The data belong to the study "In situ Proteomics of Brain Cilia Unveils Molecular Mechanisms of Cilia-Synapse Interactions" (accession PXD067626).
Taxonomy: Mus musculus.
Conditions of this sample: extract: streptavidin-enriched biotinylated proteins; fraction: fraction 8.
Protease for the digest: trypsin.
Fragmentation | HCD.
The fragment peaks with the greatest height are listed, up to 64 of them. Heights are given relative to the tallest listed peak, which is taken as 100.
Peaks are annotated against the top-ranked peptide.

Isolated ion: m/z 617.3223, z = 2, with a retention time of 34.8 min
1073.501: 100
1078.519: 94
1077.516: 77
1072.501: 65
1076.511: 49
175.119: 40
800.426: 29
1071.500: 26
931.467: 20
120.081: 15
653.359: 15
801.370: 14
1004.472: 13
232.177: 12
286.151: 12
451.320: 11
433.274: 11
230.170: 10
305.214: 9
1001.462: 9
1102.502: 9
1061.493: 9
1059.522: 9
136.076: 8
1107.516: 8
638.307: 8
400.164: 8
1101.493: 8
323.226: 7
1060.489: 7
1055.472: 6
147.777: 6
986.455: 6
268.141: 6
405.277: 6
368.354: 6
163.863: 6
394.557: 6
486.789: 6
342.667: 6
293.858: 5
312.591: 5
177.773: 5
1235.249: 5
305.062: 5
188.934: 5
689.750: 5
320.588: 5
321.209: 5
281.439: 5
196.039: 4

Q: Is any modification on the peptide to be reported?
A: Yes, as follows: a TMTpro tag on the N-terminus.

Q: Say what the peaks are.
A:
175.119 → y1 +R
638.307 → y5
801.370 → y6 +Y
433.274 → b1 +[TMTpro]-Q
653.359 → b3 +YG
800.426 → b4 +F
931.467 → b5 +M
1059.522 → b6 +Q
286.151 → y2-NH3
405.277 → a1
120.081 → imm. F
136.076 → imm. Y
305.214 → whole tag

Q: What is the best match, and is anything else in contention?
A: [TMTpro]-QYGFMQR, probability 0.98

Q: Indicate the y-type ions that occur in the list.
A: y1, y5 and y6.